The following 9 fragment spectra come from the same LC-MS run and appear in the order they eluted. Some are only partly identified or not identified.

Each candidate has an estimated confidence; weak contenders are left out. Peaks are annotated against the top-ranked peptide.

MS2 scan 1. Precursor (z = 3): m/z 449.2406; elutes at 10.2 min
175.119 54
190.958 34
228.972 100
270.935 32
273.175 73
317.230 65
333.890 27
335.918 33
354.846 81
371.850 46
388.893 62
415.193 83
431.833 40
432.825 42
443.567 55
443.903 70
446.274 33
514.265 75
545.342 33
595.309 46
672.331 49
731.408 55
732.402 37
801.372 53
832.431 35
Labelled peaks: 175.119 y1 | 273.175 y4^2 | 317.230 y2 | 415.193 b3 | 443.567 precursor-NH3^3 | 443.903 precursor-NH3^3 iso1 | 446.274 y3 | 514.265 b4 | 545.342 y4 | 595.309 y10^2 | 672.331 b6 | 731.408 y6 | 801.372 b7
Assignment: REEVTGEVEK[Methyl]R
ID confidence: 85%
Alternative assignments: none
Calculated mass: 1344.6997 Da; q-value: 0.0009; Observed mass: 1344.700 Da

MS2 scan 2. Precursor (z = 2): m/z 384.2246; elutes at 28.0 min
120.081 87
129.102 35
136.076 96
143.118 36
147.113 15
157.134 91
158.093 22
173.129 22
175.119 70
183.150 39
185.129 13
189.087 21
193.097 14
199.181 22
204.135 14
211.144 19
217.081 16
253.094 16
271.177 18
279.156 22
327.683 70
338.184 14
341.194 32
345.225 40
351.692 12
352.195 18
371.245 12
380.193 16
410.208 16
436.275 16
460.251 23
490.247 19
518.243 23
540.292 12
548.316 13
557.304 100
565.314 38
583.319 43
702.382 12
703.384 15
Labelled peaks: none made
Assignment: no confident match
Observed mass: 766.435 Da

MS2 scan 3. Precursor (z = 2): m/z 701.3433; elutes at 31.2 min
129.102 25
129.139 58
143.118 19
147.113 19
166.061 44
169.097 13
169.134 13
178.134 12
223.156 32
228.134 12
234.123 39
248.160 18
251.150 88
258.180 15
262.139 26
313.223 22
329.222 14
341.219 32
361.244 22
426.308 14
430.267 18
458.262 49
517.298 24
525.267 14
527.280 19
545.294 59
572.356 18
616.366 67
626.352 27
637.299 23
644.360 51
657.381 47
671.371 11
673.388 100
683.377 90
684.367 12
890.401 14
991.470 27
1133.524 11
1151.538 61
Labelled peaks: 129.102 y1-H2O | 147.113 y1 | 223.156 a2 | 251.150 b2 | 262.139 y2 | 1133.524 y9-H2O | 1151.538 y9
Assignment: LHPVQEAFW[Dioxidation]DK
ID confidence: 35%
Alternative assignments: none
Observed mass: 1400.672 Da

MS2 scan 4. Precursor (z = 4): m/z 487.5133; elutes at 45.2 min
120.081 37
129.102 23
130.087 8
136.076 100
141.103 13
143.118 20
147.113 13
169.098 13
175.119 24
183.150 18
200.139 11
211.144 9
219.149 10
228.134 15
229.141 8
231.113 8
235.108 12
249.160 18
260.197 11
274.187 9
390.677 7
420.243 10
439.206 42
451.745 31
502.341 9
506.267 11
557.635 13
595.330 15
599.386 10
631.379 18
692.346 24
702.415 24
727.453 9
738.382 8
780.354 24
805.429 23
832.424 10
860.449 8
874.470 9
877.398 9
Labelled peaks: 120.081 Imm-F | 136.076 Imm-Y | 175.119 y1 | 200.139 internal-K[Methyl]G | 249.160 a2 | 420.243 y7^2 | 502.341 y4 | 506.267 y9^2 | 557.635 y15^3 | 595.330 y16^3 | 631.379 y5 | 702.415 y6 | 738.382 b6
Assignment: YLFK[Methyl]GDVVGDHAEITIR
ID confidence: 55%
Alternative assignments: YLFKGD[Methyl]VVGDHAEITIR - 30%
The fragments leave the site open.
Observed mass: 1946.024 Da

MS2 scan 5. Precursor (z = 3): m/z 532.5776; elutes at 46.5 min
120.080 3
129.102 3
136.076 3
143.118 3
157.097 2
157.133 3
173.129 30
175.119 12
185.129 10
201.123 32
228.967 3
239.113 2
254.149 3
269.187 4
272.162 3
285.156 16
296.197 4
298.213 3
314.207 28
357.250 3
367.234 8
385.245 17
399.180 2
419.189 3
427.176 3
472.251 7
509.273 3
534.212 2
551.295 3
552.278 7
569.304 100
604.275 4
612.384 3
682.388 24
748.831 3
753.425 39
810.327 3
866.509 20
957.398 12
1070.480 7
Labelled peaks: 120.080 Imm-F | 129.102 a2 | 157.097 b2 | 175.119 y1 | 419.189 y3 | 534.212 y4 | 604.275 y9^2 | 748.831 y12^2 | 810.327 y6 | 957.398 y7 | 1070.480 y8
Assignment: VGMTHIFM[Dioxidation]IDEDR
ID confidence: 40%
Alternative assignments: none
Observed mass: 1594.711 Da

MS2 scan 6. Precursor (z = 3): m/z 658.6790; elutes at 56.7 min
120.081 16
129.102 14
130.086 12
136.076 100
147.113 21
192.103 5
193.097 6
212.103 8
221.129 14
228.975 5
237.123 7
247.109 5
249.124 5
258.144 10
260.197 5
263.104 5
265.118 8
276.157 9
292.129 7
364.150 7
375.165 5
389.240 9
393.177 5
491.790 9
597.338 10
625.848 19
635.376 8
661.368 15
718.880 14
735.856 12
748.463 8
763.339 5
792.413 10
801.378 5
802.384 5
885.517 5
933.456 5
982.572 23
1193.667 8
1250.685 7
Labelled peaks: 120.081 Imm-F | 129.102 y1-H2O | 130.086 y1-NH3 | 147.113 y1 | 260.197 y2 | 735.856 b14^2 | 801.378 b15^2
Assignment: KMVIAFLDGD[Methyl]HGGDMILK
ID confidence: 10%
Alternative assignments: KMVIAFLD[Methyl]GDHGGDMILK - 10%; KMVIAFLDGDHGGD[Methyl]MILK - 10%
The fragments leave the site open.
Observed mass: 1973.015 Da

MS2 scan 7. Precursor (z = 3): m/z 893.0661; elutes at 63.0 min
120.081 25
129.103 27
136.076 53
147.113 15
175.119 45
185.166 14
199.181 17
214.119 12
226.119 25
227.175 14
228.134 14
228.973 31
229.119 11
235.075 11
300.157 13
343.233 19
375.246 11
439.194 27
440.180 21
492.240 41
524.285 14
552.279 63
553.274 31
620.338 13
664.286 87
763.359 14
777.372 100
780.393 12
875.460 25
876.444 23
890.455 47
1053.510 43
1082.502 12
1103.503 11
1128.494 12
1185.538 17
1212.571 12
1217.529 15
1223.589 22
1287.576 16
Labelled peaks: 136.076 Imm-Y | 175.119 y1 | 199.181 internal-IL-CO | 214.119 internal-VN | 226.119 b3-H2O | 227.175 internal-IL | 235.075 internal-SM[Oxidation] | 492.240 y3 | 664.286 y5 | 777.372 y6 | 890.455 y7 | 1053.510 y8 | 1223.589 y10-CH4SO | 1287.576 y10
Assignment: GSVNNDTGYHGTSVSM[Oxidation]YILGDWMR with an M+1 precursor
ID confidence: 85%
Alternative assignments: none
Calculated mass: 2675.1744 Da; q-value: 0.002; Observed mass: 2676.176 Da (M+1 peak)

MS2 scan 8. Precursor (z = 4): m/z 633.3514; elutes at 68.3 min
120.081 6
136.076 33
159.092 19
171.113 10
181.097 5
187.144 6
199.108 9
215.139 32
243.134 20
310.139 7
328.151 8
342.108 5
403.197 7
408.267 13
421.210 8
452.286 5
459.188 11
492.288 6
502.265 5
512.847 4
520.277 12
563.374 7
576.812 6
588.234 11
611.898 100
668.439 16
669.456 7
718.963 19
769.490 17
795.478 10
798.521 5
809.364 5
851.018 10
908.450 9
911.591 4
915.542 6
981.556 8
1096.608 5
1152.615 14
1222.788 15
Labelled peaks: 136.076 Imm-Y | 171.113 internal-PT-CO | 181.097 internal-PT-H2O | 199.108 internal-PT | 215.139 a2 | 243.134 b2 | 310.139 internal-EPT-H2O | 328.151 internal-EPT | 408.267 y10^3 | 459.188 internal-PTEM | 512.847 y8^2 | 563.374 y9^2 | 588.234 internal-PTEME | 611.898 y10^2 | 668.439 y11^2 | 718.963 y12^2 | 769.490 y13^2 | 798.521 y6 | 851.018 y14^2 | 915.542 y15^2 | 1222.788 y10
Assignment: LEPTEMEYTTLPTLIEK[Methyl]LK[Methyl]PR
ID confidence: 50%
Alternative assignments: LEPTEMEYTTLPTLIE[Methyl]KLK[Methyl]PR - 15%; LEPTEMEYTTLPTLIE[Methyl]K[Methyl]LKPR - 15%
The fragments leave the site open.
Observed mass: 2529.376 Da

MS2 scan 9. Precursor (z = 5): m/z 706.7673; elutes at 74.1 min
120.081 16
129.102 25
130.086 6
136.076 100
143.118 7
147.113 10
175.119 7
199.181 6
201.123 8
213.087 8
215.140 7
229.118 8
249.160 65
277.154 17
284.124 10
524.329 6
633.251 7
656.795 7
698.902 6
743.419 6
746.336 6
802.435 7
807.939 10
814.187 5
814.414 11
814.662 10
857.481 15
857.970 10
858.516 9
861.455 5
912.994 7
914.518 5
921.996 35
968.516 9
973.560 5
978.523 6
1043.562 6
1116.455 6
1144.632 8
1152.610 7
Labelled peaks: 120.081 Imm-F | 175.119 y1 | 215.140 a2 | 524.329 y4 | 978.523 b17-H2O^2 | 1043.562 y9 | 1152.610 y19^2
Assignment: LEDMRVVPDAVFITHLHIDHFSGIFDHLVR with an M+1 precursor
ID confidence: 55%
Alternative assignments: none
Observed mass: 3528.800 Da (M+1 peak)

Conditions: Sample details: organism: Metallosphaera javensis; material: whole cells; treatment: none (host monoculture). The digest was prepared with trypsin. For these measurements the instrument was Orbitrap Exploris 480 and fragmentation was done by HCD.